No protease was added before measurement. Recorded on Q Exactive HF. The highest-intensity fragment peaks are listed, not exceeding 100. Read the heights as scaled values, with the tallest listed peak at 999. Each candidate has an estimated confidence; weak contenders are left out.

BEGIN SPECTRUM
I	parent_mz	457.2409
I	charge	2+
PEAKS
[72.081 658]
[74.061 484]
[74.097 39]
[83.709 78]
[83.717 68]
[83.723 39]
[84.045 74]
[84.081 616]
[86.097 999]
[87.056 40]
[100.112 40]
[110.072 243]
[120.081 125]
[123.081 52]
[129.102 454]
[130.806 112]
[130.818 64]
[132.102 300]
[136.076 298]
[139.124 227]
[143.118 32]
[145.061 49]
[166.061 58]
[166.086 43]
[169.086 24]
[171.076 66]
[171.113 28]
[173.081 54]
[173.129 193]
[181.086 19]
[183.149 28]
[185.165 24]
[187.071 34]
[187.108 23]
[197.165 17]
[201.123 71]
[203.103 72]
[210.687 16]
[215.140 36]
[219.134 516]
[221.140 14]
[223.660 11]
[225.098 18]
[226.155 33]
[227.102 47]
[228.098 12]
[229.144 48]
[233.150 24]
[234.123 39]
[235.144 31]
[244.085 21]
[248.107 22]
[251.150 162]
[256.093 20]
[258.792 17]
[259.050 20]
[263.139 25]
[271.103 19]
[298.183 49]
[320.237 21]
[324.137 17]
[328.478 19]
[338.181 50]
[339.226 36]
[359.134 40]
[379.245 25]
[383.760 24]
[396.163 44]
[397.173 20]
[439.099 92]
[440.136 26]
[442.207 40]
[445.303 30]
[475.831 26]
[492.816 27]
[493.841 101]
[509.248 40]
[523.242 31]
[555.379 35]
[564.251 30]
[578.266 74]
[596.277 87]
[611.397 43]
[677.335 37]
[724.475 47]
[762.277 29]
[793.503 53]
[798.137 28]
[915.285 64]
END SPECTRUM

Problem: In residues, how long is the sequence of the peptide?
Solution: Residue count: 9.

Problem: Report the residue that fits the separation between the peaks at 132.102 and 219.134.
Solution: The difference is 87.032, which corresponds to serine (S), residue mass 87.032.

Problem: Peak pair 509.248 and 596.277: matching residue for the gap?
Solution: The spacing comes out at 87.029. That corresponds to serine (S), residue mass 87.032.

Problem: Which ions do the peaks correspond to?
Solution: imm V at 72.081, imm L/I at 86.097, imm N at 87.056, imm H at 110.072, y1 at 132.102, y2-H2O at 201.123, y2 at 219.134, b2 at 251.150, b3 at 338.181, internal-HSGN at 396.163, b5 at 509.248, b6-H2O at 578.266, b6 at 596.277, b7-H2O at 677.335

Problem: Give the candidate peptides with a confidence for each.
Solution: IHSGNSVSL
Confidence: confident
Not ruled out: none found

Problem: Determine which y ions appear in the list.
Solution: y1 and y2.

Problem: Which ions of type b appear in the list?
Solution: b2, b3, b5 and b6.